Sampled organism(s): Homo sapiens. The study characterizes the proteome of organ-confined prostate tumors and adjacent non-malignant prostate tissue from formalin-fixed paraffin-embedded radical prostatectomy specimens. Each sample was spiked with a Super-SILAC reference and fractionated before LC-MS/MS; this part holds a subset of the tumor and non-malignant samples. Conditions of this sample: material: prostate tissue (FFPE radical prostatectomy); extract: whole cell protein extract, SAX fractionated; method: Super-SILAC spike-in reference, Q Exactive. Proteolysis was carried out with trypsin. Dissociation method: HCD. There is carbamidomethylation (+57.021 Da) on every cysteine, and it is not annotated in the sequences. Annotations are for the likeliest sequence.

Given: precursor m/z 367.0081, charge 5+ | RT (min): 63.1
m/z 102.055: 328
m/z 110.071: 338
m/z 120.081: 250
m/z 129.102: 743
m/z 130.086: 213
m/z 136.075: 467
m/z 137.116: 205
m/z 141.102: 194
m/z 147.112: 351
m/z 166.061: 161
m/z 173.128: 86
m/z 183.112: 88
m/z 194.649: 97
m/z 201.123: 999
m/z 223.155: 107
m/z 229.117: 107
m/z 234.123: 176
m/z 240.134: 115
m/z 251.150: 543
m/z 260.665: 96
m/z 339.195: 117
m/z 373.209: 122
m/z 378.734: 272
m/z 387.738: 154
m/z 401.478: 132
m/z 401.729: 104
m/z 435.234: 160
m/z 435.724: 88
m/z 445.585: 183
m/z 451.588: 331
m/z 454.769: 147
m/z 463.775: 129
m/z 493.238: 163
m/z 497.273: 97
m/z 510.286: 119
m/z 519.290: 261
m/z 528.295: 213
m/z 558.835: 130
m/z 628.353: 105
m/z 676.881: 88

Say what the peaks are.
y(1) = 147.112 | y(7)^2+ = 463.775 | y(8)^2+ = 528.295 | y(10)^2+ = 628.353 | y(11)^2+ = 676.881 | y(11)^3+ = 451.588 | y(12)^3+ = 497.273 | b(2) = 229.117 | b(4)^2+ = 240.134 | y(1)-H2O = 129.102 | y(1)-NH3 = 130.086 | y(7)-H2O^2+ = 454.769 | y(8)-H2O^2+ = 519.290 | a(2) = 201.123 | int(LHPS) = 435.234 | E immonium = 102.055 | H immonium = 110.071

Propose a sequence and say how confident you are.
DLLHPSLEEEKKKHK
Confidence in the match: confident

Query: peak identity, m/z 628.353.
Peak at m/z 628.353, assigned y(10)^2+: the last 10 residues (SLEEEKKKHK), charge 2+.